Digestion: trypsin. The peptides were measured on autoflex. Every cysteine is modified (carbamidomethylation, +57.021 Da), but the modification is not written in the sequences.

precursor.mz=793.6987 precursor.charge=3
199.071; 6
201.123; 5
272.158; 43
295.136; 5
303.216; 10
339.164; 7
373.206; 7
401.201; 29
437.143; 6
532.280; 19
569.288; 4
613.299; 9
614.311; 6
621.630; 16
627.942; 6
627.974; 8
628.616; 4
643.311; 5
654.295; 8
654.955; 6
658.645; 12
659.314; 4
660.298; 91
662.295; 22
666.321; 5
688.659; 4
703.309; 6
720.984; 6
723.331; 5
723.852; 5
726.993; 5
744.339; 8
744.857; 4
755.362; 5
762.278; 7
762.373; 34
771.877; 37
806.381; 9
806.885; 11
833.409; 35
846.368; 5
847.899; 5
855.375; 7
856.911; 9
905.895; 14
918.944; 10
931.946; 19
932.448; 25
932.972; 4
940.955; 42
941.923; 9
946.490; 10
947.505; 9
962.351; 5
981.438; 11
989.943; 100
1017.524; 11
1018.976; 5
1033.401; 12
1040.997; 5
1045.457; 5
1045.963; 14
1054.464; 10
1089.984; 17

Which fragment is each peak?
y2+ +KR at 303.216, y5+ +GGD at 532.280, y7+ +TE at 762.373, y8+ +A at 833.409, y9+ +L at 946.490, y10+ +A at 1017.524, y13++ +NAE at 666.321, y16++ +PGG at 771.877, y17++ +S(ph) at 855.375, y18++ +T at 905.895, y20++ +PA at 989.943, y21++ +E at 1054.464, y21+++ at 703.309, y22++ +A at 1089.984, y22+++ at 726.993, b2+ +SL at 201.123, b3+ +A at 272.158, b4+ +E at 401.201, b6+ +PA at 569.288, y6-H2O+ at 643.311, y17-H3PO4++ at 806.381, y17-H2O++ at 846.368, y18-H3PO4++ at 856.911, y20-H3PO4++ at 940.955, y20-NH3++ at 981.438, y21-H2O++ at 1045.457, y21-NH3++ at 1045.963, y22-H3PO4++ at 1040.997, a4+ at 373.206, int PATS(ph) at 437.143, y17-H3PO4++ isotope at 806.885

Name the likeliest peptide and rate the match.
SLAEPATS(ph)PGGNAEALATEGGDKR (99%)